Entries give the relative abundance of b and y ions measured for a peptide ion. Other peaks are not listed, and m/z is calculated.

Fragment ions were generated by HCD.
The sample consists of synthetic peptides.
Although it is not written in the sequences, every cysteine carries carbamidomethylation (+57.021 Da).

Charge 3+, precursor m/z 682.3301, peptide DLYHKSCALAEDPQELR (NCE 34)
175.119 = 15 "y1";
229.118 = 10 "b2";
288.203 = 13 "y2";
321.682 = 19 "y5 2+";
379.196 = 2 "y6 2+";
392.182 = 1 "b3";
452.703 = 2 "b7 2+";
488.221 = 8 "b8 2+";
529.241 = 6 "b4";
544.763 = 3 "b9 2+";
545.304 = 6 "y4";
580.282 = 2 "b10 2+";
642.357 = 100 "y5";
644.803 = 1 "b11 2+";
657.336 = 5 "b5";
702.317 = 3 "b12 2+";
744.367 = 2 "b6";
757.384 = 12 "y6";
758.875 = 2 "y13 2+";
827.404 = 3 "y14 2+";
886.427 = 12 "y7";
904.398 = 1 "b7";
957.464 = 18 "y8";
975.435 = 4 "b8";
1070.548 = 3 "y9";
1088.519 = 1 "b9"

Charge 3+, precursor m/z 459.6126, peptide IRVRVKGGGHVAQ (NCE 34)
147.076 = 24 "y1";
218.114 = 17 "y2";
263.185 = 1 "b4 2+";
462.299 = 3 "b9 2+";
530.828 = 100 "b10 2+";
580.362 = 17 "b11 2+";
615.881 = 12 "b12 2+"

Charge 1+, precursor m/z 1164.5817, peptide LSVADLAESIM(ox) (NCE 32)
166.053 = 90 "y1";
201.123 = 22 "b2";
279.137 = 74 "y2";
300.192 = 16 "b3";
366.169 = 34 "y3";
371.229 = 22 "b4";
486.256 = 100 "b5";
495.212 = 24 "y4";
566.249 = 21 "y5";
599.340 = 40 "b6";
670.377 = 38 "b7";
799.420 = 22 "b8";
886.452 = 16 "b9"

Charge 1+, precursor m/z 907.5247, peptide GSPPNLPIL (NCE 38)
145.061 = 2 "b2";
242.114 = 13 "b3";
245.186 = 19 "y2";
339.166 = 4 "b4";
342.239 = 77 "y3";
453.209 = 3 "b5";
455.323 = 15 "y4";
566.293 = 37 "b6";
663.346 = 2 "b7";
666.419 = 8 "y6";
763.471 = 100 "y7";
776.430 = 1 "b8"

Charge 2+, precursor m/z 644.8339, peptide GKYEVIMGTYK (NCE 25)
147.113 = 11 "y1";
186.124 = 82 "b2";
310.176 = 7 "y2";
349.187 = 23 "b3";
411.224 = 4 "y3";
468.245 = 20 "y4";
478.230 = 16 "b4";
552.276 = 4 "y9 2+";
577.298 = 18 "b5";
599.286 = 27 "y5";
616.323 = 9 "y10 2+";
690.382 = 11 "b6";
712.370 = 42 "y6";
811.438 = 37 "y7";
821.423 = 8 "b7";
878.444 = 2 "b8";
940.481 = 50 "y8";
979.492 = 4 "b9";
1103.544 = 100 "y9";
1142.555 = 4 "b10"

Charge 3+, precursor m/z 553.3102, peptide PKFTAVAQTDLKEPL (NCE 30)
132.102 = 64 "y1";
226.155 = 37 "b2";
229.155 = 100 "y2";
273.158 = 3 "b5 2+";
322.692 = 13 "b6 2+";
358.197 = 8 "y3";
373.223 = 6 "b3";
422.240 = 8 "b8 2+";
472.258 = 7 "y8 2+";
472.764 = 5 "b9 2+";
474.271 = 9 "b4";
530.277 = 8 "b10 2+";
545.308 = 34 "b5";
599.376 = 21 "y5";
643.354 = 4 "y12 2+";
644.377 = 49 "b6";
650.867 = 8 "b12 2+";
714.403 = 34 "y6";
715.414 = 56 "b7";
763.914 = 13 "b14 2+";
815.451 = 35 "y7";
843.472 = 13 "b8";
944.520 = 5 "b9"

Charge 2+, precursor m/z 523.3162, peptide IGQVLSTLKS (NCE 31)
106.050 = 3 "y1";
171.113 = 27 "b2";
234.145 = 34 "y2";
299.171 = 84 "b3";
347.229 = 10 "y3";
398.240 = 27 "b4";
438.263 = 3 "y8 2+";
448.277 = 18 "y4";
511.324 = 9 "b5";
535.309 = 54 "y5";
648.393 = 67 "y6";
699.404 = 8 "b7";
747.461 = 61 "y7";
875.520 = 18 "y8";
932.541 = 100 "y9"

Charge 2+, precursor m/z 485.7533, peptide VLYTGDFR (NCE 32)
175.119 = 4 "y1";
213.160 = 20 "b2";
322.187 = 64 "y2";
437.214 = 2 "y3";
494.236 = 14 "y4";
595.283 = 37 "y5";
758.347 = 100 "y6";
871.431 = 16 "y7"

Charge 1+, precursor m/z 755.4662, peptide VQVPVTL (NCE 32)
228.134 = 80 "b2";
233.150 = 42 "y2";
327.203 = 19 "b3";
332.218 = 4 "y3";
424.255 = 8 "b4";
429.271 = 100 "y4";
523.324 = 2 "b5";
528.339 = 19 "y5";
624.372 = 4 "b6"

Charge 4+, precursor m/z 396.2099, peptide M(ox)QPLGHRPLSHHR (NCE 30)
156.593 = 7 "y2 2+";
175.119 = 41 "y1";
225.122 = 4 "y3 2+";
276.101 = 8 "b2";
312.178 = 18 "y2";
347.193 = 3 "y8 3+";
366.201 = 21 "y9 3+";
373.706 = 6 "y6 2+";
403.895 = 16 "y10 3+";
436.246 = 30 "y11 3+";
449.237 = 6 "y3";
451.757 = 6 "y7 2+";
467.240 = 2 "b8 2+";
520.286 = 13 "y8 2+";
536.269 = 7 "y4";
548.797 = 100 "y9 2+";
605.339 = 71 "y10 2+";
746.406 = 15 "y6"

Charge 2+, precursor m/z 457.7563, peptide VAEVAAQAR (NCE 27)
171.113 = 62 "b2";
175.119 = 4 "y1";
246.156 = 8 "y2";
258.648 = 7 "y5 2+";
300.155 = 53 "b3";
308.182 = 3 "y6 2+";
372.704 = 3 "y7 2+";
374.215 = 15 "y3";
399.224 = 8 "b4";
408.222 = 2 "y8 2+";
445.252 = 40 "y4";
470.261 = 3 "b5";
516.289 = 100 "y5";
615.357 = 58 "y6";
744.400 = 70 "y7";
815.437 = 27 "y8"